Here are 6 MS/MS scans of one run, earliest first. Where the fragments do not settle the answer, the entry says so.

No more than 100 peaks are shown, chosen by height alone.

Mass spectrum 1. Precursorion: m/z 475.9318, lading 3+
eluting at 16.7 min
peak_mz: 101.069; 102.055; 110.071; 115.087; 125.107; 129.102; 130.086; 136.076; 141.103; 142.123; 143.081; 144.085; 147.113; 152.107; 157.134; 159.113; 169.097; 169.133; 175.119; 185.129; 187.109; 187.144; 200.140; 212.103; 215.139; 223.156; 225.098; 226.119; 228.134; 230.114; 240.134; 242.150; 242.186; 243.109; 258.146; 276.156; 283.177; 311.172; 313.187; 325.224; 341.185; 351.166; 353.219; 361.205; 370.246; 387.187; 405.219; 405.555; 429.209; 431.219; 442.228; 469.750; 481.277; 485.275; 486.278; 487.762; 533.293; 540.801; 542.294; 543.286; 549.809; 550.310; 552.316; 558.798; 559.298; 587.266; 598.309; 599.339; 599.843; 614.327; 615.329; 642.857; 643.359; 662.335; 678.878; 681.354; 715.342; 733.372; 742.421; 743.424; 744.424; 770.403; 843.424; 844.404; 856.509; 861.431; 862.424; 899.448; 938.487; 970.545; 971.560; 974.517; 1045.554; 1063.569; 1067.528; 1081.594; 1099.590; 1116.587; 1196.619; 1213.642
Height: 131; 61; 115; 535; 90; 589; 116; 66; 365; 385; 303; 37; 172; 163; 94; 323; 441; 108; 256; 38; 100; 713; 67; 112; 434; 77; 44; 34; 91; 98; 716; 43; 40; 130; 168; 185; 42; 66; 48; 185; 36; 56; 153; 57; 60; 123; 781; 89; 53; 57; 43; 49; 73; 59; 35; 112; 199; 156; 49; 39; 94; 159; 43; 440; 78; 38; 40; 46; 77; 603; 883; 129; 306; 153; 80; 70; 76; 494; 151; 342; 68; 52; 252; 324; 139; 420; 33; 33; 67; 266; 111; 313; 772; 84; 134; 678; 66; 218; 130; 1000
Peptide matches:
- AASVQNIKPQVDR - 0.85
- none of these - 0.15
Calculated monoisotopic mass: 1424.7736 Da
Share of listed intensity explained: 12%
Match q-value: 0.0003
Measured neutral mass: 1424.774 Da
Peptide ends: one end was not made by the enzyme
Labelled peaks: 614.327 -> y5, 115.087 -> a2, 143.081 -> b2, 175.119 -> y1, 742.421 -> y6, 101.069 -> imm. Q, 212.103 -> b3-H2O, 230.114 -> b3, 311.172 -> b4-H2O, 485.275 -> y8²⁺, 144.085 -> b2 M+1

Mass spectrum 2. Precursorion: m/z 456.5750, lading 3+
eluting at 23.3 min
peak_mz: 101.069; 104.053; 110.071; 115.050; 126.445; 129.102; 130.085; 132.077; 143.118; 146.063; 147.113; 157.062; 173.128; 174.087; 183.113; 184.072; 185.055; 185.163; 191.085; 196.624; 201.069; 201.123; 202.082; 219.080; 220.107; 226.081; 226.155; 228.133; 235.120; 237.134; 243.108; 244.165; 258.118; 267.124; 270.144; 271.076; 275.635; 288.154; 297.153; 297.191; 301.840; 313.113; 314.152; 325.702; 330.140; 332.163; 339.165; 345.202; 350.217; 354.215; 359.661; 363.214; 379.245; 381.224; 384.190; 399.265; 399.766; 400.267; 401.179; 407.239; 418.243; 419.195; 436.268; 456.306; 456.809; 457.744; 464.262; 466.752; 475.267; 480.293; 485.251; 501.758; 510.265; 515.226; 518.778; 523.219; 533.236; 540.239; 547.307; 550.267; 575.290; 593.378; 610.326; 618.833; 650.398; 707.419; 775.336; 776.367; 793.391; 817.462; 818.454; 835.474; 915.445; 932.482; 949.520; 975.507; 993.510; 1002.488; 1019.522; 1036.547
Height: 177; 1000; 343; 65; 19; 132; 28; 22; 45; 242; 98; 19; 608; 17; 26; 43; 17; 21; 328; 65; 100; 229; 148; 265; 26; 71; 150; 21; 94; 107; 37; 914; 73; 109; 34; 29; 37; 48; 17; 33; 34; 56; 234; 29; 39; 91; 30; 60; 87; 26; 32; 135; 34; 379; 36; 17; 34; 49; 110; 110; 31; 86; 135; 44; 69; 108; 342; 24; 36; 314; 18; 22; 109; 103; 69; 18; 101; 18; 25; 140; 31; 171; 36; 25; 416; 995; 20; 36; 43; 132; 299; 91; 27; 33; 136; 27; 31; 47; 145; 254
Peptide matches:
- MSLSNQGGLVHPK - 0.99
Calculated monoisotopic mass: 1366.7027 Da
Share of listed intensity explained: 77%
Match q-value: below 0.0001
Measured neutral mass: 1366.703 Da
Peptide ends: one end was not made by the enzyme
Labelled peaks: 104.053 -> imm. M, 707.419 -> y7, 244.165 -> y2, 173.128 -> int SL-CO, 650.398 -> y6, 381.224 -> y3, 110.071 -> imm. H, 191.085 -> a2, 480.293 -> y4, 818.454 -> y8-NH3, 219.080 -> b2, 1036.547 -> y10, 314.152 -> b3-H2O, 201.123 -> int SL, 593.378 -> y5, 226.155 -> y2-H2O, 202.082 -> int SN, 1019.522 -> y10-NH3, 949.520 -> y9, 363.214 -> y3-H2O, 129.102 -> y1-H2O, 407.239 -> int GLVH, 510.265 -> y10-NH3²⁺, 237.134 -> int VH, 515.226 -> b5-H2O, 533.236 -> b5, 201.069 -> b2-H2O, 147.113 -> y1, 235.120 -> int HP, 835.474 -> y8, 332.163 -> b3, 350.217 -> int LVH, 419.195 -> b4, 518.778 -> y10²⁺, 115.050 -> int GG, 288.154 -> int SLS, 184.072 -> int SN-H2O, 330.140 -> int SNQ, 243.108 -> int NQ, 610.326 -> y12-NH3²⁺, 475.267 -> y9²⁺, 270.144 -> int SLS-H2O, 297.191 -> y5²⁺, 418.243 -> y8²⁺, 325.702 -> y6²⁺, 130.085 -> y1-NH3, 183.113 -> int SL-H2O, 354.215 -> y7²⁺, 618.833 -> y12²⁺, 466.752 -> y9-NH3²⁺, 228.133 -> int GGL, 775.336 -> b8, 174.087 -> int SN-CO

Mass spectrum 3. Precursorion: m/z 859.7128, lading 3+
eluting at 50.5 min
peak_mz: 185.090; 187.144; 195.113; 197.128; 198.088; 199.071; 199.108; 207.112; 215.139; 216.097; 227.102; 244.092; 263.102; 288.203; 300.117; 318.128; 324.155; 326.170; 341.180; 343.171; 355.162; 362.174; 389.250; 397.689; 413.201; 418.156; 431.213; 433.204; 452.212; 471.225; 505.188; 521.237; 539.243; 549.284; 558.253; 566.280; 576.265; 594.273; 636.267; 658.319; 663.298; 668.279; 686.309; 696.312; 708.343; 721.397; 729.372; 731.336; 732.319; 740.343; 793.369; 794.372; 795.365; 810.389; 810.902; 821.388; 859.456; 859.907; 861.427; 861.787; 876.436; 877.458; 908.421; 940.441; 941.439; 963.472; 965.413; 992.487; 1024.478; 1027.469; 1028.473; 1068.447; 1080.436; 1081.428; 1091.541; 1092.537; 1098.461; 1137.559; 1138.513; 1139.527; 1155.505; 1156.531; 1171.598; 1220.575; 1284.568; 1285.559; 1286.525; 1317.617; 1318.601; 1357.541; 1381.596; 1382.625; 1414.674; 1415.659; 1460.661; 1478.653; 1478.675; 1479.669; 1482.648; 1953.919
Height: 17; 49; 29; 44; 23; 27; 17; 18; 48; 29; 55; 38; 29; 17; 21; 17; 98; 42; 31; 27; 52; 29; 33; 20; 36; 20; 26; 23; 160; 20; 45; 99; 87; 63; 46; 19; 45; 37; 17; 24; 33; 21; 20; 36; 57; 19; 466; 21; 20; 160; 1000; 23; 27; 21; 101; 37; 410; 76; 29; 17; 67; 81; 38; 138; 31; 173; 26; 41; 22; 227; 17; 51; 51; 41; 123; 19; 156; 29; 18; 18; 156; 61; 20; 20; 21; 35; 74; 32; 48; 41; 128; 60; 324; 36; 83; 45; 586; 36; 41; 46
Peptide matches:
- LTESYSSSQDPPEQSFPM[+15.9949]C[+57.0215]TLR via the M+1 peak - 0.65
- LTESYSSSQDPPEQ[+0.9840]SFPM[+15.9949]C[+57.0215]TLR - 0.25
A deamidated peptide is hard to tell from a heavier isotope of the unmodified one.
Measured neutral mass: 2576.117 Da (M+1 peak)
Labelled peaks, taking the likeliest candidate: 793.369 -> y6, 1478.675 -> y12, 729.372 -> y6-CH4SO, 1414.674 -> y12-CH4SO, 1027.469 -> y8, 963.472 -> y8-CH4SO, 452.212 -> int PPEQ, 1098.461 -> b10, 940.441 -> y7, 324.155 -> int PPE, 539.243 -> int PPEQS, 1460.661 -> y12-H2O, 876.436 -> y7-CH4SO, 549.284 -> y4, 227.102 -> int PE, 355.162 -> int PEQ, 187.144 -> a2, 215.139 -> b2, 576.265 -> b5-H2O, 197.128 -> b2-H2O, 326.170 -> b3-H2O, 244.092 -> int QD, 594.273 -> b5, 413.201 -> b4-H2O, 696.312 -> y5, 1479.669 -> y12 M+1, 389.250 -> y3, 663.298 -> b6-H2O, 1317.617 -> y11-CH4SO, 941.439 -> y7 M+1, 216.097 -> int SQ, 195.113 -> int PP, 431.213 -> b4, 965.413 -> b9-H2O, 794.372 -> y6 M+1, 198.088 -> int SQ-H2O, 300.117 -> int TES-H2O, 1284.568 -> y10, 1220.575 -> y10-CH4SO, 418.156 -> int SSQD, 686.309 -> int PPEQSF, 566.280 -> a5, 199.108 -> int PE-CO, 288.203 -> y2, 1028.473 -> y8 M+1, 318.128 -> int TES

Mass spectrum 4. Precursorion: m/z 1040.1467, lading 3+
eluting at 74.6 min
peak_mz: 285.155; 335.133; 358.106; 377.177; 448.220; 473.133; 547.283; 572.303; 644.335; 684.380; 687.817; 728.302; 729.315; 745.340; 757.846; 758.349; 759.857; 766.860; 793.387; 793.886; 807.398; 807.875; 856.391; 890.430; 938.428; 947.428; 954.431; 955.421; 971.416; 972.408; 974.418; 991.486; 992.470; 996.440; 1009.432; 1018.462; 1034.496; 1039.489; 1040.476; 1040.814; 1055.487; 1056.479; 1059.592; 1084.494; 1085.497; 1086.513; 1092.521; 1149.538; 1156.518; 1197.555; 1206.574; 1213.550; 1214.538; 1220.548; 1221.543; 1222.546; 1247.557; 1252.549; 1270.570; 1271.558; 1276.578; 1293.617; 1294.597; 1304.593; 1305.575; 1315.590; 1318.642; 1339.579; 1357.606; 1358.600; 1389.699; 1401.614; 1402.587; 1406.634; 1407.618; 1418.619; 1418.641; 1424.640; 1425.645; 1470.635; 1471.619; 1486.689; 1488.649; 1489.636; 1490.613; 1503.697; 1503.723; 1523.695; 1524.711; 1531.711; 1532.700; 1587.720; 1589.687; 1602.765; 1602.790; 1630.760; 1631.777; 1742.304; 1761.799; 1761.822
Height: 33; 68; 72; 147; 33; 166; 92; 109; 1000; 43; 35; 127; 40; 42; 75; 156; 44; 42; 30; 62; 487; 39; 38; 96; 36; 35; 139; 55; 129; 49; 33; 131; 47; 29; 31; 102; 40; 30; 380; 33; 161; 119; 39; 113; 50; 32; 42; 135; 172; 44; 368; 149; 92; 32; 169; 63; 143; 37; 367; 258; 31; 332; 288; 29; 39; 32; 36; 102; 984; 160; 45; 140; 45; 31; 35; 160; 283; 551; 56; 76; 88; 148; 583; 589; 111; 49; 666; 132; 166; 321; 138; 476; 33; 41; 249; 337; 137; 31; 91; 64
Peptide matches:
- C[+39.9949]DVDVRKDLYGNIVMSGGTTM[+15.9949]YPGLSDR - 0.70
- none of these - 0.30
Measured neutral mass: 3117.418 Da
Labelled peaks: 644.335 -> y6, 1357.606 -> y13, 1503.723 -> a13, 1488.649 -> y14, 1424.640 -> y14-CH4SO, 807.398 -> y7, 1587.720 -> y15, 1206.574 -> y12-CH4SO, 1270.570 -> y12, 1630.760 -> b14, 1531.711 -> b13, 1418.641 -> b12, 1602.790 -> a14, 1156.518 -> y10, 473.133 -> b4, 1055.487 -> y9, 1358.600 -> y13 M+1, 1213.550 -> y11, 377.177 -> y3, 1247.557 -> b10, 1401.614 -> b12-NH3, 954.431 -> y8, 1631.777 -> b14 M+1, 991.486 -> y9-CH4SO, 971.416 -> b8, 728.302 -> b6, 1084.494 -> b9, 1339.579 -> y13-H2O, 890.430 -> y8-CH4SO, 547.283 -> y5, 1471.619 -> y14-NH3, 1470.635 -> y14-H2O, 757.846 -> b13-NH3²⁺, 358.106 -> b3, 335.133 -> int YGN, 1761.822 -> b15, 1425.645 -> y14-CH4SO M+1, 1085.497 -> b9 M+1, 856.391 -> b7, 1252.549 -> y12-H2O, 285.155 -> int GNI, 448.220 -> int LYGN, 1406.634 -> b26-NH3²⁺, 1304.593 -> b11

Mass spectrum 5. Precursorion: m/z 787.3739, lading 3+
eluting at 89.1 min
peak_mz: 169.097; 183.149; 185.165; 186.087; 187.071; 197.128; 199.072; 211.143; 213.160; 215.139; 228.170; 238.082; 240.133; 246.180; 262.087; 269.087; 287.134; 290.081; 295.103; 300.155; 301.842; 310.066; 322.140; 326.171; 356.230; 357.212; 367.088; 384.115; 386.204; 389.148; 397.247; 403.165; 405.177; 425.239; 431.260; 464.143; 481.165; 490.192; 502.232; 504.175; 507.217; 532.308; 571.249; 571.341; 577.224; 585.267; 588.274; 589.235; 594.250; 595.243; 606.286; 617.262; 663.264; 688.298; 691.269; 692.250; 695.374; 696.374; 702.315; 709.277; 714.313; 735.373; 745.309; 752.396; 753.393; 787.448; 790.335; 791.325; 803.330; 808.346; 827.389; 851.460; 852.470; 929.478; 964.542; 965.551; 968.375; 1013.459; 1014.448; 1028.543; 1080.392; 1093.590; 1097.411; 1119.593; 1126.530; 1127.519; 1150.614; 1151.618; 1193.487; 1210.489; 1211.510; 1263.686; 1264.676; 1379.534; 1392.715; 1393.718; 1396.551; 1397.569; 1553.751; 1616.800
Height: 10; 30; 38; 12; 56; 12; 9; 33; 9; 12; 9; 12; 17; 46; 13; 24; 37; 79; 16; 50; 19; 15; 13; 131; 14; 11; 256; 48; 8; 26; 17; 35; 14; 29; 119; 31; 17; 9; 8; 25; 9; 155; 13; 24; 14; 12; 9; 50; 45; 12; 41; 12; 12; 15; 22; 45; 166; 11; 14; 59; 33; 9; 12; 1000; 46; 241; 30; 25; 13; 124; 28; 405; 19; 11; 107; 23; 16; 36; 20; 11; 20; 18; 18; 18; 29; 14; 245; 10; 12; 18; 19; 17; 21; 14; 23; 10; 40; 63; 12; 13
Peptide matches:
- GD[-18.0106]NDPLDVC[+57.0215]EIGELVGYTGQVK - 0.65
- GDND[-18.0106]PLDVC[+57.0215]EIGELVGYTGQVK - 0.25
- none of these - 0.10
Same sequence; the site is what is uncertain.
Measured neutral mass: 2359.100 Da
Labelled peaks, taking the likeliest candidate: 752.396 -> y7, 851.460 -> y8, 367.088 -> b4-NH3, 1150.614 -> y11, 695.374 -> y6, 532.308 -> y5, 326.171 -> int DPL, 808.346 -> b8, 431.260 -> y4, 964.542 -> y9, 290.081 -> int C[+57.0215]E, 709.277 -> b7, 187.071 -> int GE, 300.155 -> int EIG, 384.115 -> b4, 753.393 -> y7 M+1, 246.180 -> y2, 594.250 -> b6, 692.250 -> b7-NH3, 1396.551 -> b13, 185.165 -> int LV-CO, 287.134 -> int TGQ, 403.165 -> int C[+57.0215]EI, 714.313 -> int PLDVC[+57.0215]E, 211.143 -> int PL, 464.143 -> b5-NH3, 183.149 -> int PL-CO, 790.335 -> b8-H2O, 425.239 -> int PLDV, 389.148 -> int VC[+57.0215]E, 504.175 -> int DVC[+57.0215]E, 791.325 -> b8-NH3, 269.087 -> b3, 1392.715 -> y13, 965.551 -> y9 M+1, 691.269 -> b7-H2O, 1080.392 -> b10-NH3, 852.470 -> y8 M+1, 1210.489 -> b11, 1097.411 -> b10, 1093.590 -> y10, 481.165 -> b5, 1263.686 -> y12, 968.375 -> b9, 577.224 -> b6-NH3, 1379.534 -> b13-NH3, 356.230 -> y3-H2O, 322.140 -> int GYT, 262.087 -> int C[+57.0215]E-CO, 1193.487 -> b11-NH3, 585.267 -> int PLDVC[+57.0215], 186.087 -> int GQ, 357.212 -> y3-NH3, 696.374 -> y6 M+1, 1393.718 -> y13 M+1, 1151.618 -> y11 M+1, 228.170 -> y2-H2O, 213.160 -> int LV, 735.373 -> y7-NH3, 386.204 -> int TGQV, 502.232 -> int VC[+57.0215]EI

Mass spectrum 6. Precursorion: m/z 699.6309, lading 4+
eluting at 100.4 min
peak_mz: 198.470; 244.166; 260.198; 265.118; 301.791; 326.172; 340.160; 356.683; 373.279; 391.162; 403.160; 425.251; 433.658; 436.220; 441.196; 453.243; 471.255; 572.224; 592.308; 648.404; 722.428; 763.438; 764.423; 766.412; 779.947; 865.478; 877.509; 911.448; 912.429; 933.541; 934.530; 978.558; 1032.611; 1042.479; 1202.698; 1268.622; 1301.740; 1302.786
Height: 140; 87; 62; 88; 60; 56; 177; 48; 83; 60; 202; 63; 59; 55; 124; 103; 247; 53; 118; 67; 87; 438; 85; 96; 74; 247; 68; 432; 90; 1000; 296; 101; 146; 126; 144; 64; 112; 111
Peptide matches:
- GGKVEPIDDMPAGNIVGLVGIDQFLLK - 0.90
Calculated monoisotopic mass: 2794.4939 Da
Share of listed intensity explained: 64%
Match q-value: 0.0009
Measured neutral mass: 2794.494 Da
Peptide ends: one end was not made by the enzyme
Labelled peaks: 933.541 -> y8, 763.438 -> y6, 911.448 -> b9, 934.530 -> y18-NH3²⁺, 471.255 -> b5, 340.160 -> int PAGN, 1032.611 -> y9, 1202.698 -> y11, 1042.479 -> b10, 441.196 -> int PIDD, 453.243 -> b5-H2O, 373.279 -> y3, 877.509 -> y17²⁺, 648.404 -> y5, 260.198 -> y2, 391.162 -> int DQF, 326.172 -> int VEP

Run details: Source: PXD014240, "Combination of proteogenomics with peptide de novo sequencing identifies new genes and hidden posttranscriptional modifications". The sample derives from Sordaria macrospora. Experimental condition: strain: R19027 (wild type); genotype: wild type; genome: PRJNA391581; material: mycelium; time: 7 days; medium: BMM liquid medium; method: trypsin digestion, pH 8. The protease used was trypsin.